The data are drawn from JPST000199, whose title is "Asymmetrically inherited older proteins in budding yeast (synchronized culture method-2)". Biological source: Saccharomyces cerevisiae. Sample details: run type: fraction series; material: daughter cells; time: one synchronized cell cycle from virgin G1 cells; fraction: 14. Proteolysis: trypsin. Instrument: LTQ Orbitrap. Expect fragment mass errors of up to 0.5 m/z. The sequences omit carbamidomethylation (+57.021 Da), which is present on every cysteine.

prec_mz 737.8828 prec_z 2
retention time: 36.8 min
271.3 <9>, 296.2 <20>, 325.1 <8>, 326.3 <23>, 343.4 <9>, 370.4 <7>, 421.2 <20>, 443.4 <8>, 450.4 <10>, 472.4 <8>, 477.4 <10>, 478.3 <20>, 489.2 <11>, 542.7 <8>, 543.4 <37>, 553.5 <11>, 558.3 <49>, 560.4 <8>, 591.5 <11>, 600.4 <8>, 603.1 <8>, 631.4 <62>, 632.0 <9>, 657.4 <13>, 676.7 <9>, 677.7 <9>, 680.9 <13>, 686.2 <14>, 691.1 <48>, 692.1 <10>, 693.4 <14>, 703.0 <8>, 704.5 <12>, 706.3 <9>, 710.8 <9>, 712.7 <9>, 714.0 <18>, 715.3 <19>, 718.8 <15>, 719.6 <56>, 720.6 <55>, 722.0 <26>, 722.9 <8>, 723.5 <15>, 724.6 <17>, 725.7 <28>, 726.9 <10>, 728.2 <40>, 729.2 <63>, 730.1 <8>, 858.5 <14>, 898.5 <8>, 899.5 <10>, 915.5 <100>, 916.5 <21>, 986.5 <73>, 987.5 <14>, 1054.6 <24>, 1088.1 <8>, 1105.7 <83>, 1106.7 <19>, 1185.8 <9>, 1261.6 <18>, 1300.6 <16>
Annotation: none made
Candidates: no reliable match
Neutral mass: 1473.751 Da